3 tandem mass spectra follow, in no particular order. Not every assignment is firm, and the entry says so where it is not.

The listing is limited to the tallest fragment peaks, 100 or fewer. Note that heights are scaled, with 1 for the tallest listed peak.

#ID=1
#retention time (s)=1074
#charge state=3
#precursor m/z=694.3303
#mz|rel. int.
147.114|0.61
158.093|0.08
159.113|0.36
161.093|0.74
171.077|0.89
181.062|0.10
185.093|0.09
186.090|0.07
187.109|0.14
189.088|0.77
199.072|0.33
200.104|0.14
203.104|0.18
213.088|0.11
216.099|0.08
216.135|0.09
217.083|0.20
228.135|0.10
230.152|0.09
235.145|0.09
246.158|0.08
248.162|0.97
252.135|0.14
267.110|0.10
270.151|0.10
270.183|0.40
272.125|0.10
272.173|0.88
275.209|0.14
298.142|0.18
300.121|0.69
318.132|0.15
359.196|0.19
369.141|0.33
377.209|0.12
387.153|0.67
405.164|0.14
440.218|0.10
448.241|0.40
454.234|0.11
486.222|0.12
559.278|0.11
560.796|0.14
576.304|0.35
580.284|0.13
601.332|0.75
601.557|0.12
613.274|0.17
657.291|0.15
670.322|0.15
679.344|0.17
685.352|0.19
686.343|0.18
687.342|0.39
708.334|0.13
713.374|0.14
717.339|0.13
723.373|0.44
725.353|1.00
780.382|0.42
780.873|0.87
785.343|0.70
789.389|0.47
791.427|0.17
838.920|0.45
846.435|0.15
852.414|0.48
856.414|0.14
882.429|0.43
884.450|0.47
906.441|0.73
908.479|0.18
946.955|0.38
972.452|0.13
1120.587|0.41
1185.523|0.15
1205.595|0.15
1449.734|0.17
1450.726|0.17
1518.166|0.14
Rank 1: STESVQGSTSKHEFQAETK
How sure: firm, 99%
Fragment annotation: {"y1": 147.114, "internal QG-CO": 158.093, "internal SV-CO": 159.113, "a2": 161.093, "b2-H2O": 171.077, "internal QG": 186.090, "internal SV": 187.109, "b2": 189.088, "internal ES-H2O": 199.072, "internal QA": 200.104, "internal SK": 216.135, "internal ES": 217.083, "internal VQ": 228.135, "y2-H2O": 230.152, "y2": 248.162, "internal HE": 267.110, "b3-H2O": 300.121, "b3": 318.132, "y3-H2O": 359.196, "y3": 377.209, "b4-H2O": 387.153, "b4": 405.164, "y4": 448.241, "b5-H2O": 486.222, "y5-NH3": 559.278, "y5": 576.304, "y6": 723.373, "y13^2": 725.353, "y14-H2O^2": 780.382, "y14-NH3^2": 780.873, "y14^2": 789.389, "y15^2": 838.920, "y7": 852.414, "y16^2": 882.429, "y17^2": 946.955, "y8-NH3": 972.452}

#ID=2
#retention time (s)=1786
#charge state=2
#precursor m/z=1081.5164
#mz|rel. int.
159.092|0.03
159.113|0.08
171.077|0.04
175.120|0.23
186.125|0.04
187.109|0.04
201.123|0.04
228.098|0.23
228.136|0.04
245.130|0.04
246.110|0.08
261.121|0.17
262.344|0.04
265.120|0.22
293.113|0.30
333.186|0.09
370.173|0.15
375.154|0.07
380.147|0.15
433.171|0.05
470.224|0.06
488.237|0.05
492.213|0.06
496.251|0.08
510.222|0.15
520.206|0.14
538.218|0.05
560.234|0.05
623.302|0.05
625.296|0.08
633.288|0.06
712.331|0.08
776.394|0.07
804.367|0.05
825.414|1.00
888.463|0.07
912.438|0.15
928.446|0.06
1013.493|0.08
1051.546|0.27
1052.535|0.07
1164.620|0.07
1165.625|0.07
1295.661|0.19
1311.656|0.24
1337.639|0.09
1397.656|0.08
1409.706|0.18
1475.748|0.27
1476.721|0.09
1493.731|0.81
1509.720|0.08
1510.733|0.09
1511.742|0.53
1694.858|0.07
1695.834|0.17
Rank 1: YESSALP(ox)SGQLTSLSEYASR
How sure: fair, 70%
Other possibilities: other - speculative, 30%
Fragment annotation: {"y1": 175.120, "internal SL": 201.123, "internal SSA-H2O": 228.098, "internal SSA": 246.110, "a2": 265.120, "b2": 293.113, "y3": 333.186, "internal ESSA": 375.154, "b3": 380.147, "y4": 496.251, "a5": 510.222, "b5-H2O": 520.206, "b5": 538.218, "y5": 625.296, "b6-H2O": 633.288, "y6": 712.331, "y7": 825.414, "y8": 912.438, "y9": 1013.493, "y12": 1311.656, "b13": 1337.639, "y14-H2O": 1493.731, "y14": 1511.742, "y16": 1695.834}

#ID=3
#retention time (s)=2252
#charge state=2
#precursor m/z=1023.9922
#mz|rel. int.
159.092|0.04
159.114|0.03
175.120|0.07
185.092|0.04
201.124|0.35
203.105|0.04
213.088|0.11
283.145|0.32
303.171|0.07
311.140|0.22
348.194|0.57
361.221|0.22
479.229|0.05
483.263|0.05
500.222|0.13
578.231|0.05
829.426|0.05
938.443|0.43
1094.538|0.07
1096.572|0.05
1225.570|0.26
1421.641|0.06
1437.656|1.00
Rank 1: SIFYVPDMK(fo)PSMFDVSR
How sure: good, 90%
Fragment annotation: {"y1": 175.120, "internal PS": 185.092, "b2": 201.124, "internal PD": 213.088, "internal FY-CO": 283.145, "internal FY": 311.140, "b3": 348.194, "y3": 361.221, "internal PDMK(fo)": 500.222, "internal PSMFD": 578.231, "y8": 938.443, "y9": 1094.538, "y10": 1225.570, "y12": 1437.656}

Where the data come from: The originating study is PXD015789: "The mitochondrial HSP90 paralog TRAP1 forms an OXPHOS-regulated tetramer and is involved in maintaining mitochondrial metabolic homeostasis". The analysed material came from Homo sapiens. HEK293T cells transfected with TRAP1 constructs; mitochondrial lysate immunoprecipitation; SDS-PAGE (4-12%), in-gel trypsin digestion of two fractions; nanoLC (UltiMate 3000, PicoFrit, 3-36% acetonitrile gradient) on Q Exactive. Sample details: strain: HEK293T; material: mitochondrial lysate pull-down; treatment: bait: TRAP1 wild type. The proteins were cleaved with trypsin. These are HCD spectra acquired on Q Exactive.